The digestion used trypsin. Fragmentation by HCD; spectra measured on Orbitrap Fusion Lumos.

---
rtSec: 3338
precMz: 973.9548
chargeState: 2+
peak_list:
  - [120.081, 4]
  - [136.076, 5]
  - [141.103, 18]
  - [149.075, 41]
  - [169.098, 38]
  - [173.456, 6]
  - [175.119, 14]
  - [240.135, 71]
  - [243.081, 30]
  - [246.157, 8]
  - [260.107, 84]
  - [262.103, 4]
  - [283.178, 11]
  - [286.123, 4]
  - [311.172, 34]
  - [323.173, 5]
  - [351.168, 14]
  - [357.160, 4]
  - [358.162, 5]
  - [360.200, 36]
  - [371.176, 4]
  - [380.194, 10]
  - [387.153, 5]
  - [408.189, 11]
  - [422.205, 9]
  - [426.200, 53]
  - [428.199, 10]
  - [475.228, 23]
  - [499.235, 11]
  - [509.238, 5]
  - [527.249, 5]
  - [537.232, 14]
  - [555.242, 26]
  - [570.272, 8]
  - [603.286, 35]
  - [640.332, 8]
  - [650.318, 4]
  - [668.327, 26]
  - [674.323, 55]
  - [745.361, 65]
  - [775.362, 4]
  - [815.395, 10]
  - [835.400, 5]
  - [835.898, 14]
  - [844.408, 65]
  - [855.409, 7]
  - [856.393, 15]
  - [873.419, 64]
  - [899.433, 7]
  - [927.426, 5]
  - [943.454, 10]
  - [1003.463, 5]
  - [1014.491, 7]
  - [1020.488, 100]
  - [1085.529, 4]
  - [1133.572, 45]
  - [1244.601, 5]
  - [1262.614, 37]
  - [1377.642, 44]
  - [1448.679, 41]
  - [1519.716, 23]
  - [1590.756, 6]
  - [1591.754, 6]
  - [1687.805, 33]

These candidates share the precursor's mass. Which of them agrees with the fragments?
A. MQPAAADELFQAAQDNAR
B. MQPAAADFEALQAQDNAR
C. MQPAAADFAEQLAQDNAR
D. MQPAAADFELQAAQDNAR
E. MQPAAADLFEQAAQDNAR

A, namely MQPAAADELFQAAQDNAR. The number of matched b and y ions is 23 for A, 18 for B, 18 for C, 20 for D and 20 for E.

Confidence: high, 99%
Ions assigned: 1020.488: y_9; 260.107: b_2; 240.135: internal PAA; 844.408: y_16++; 745.361: y_7; 873.419: y_8; 674.323: y_6; 426.200: internal PAAAD; 1133.572: y_10; 1377.642: y_12; 1448.679: y_13; 169.098: internal PA; 1262.614: y_11; 360.200: y_3; 603.286: y_5; 311.172: internal PAAA; 1687.805: y_16; 243.081: b_2-NH3; 555.242: internal PAAADE; 475.228: y_4; 1519.716: y_14; 141.103: internal PA-CO; 856.393: y_8-NH3; 175.119: y_1; 835.898: y_16-NH3++; 499.235: b_5; 428.199: b_4; 570.272: b_6; 246.157: y_2; 855.409: y_8-H2O; 899.433: y_17-H2O++; 1591.754: y_15 isotope; 1590.756: y_15; 835.400: y_16-H2O++; 1003.463: y_9-NH3; 358.162: internal DEL; 387.153: internal AADE; 1244.601: y_11-H2O; 927.426: b_9; 357.160: b_3; 120.081: immonium F